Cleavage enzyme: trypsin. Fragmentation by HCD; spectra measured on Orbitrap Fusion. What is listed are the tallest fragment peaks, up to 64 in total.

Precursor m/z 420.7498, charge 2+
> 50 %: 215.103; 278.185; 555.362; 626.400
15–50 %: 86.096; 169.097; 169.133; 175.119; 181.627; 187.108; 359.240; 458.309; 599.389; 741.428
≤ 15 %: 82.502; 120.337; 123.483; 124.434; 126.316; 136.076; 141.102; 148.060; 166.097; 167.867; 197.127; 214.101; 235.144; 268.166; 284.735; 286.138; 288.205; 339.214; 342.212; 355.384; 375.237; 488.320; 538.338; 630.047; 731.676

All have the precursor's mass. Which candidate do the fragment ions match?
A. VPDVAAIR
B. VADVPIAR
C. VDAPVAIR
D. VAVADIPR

Option C.

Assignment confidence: secure, 99%
What each peak is: L/I immonium (86.096); internal AP-CO (141.102); internal AP (169.097); internal PV-CO (169.133); y1 (175.119); a2 (187.108); internal PV (197.127); b2 (215.103); internal APV (268.166); y5^2 (278.185); b3 (286.138); y2 (288.205); y3-NH3 (342.212); y3 (359.240); y4 (458.309); y5-NH3 (538.338); y5 (555.362); y6 (626.400); y7 (741.428)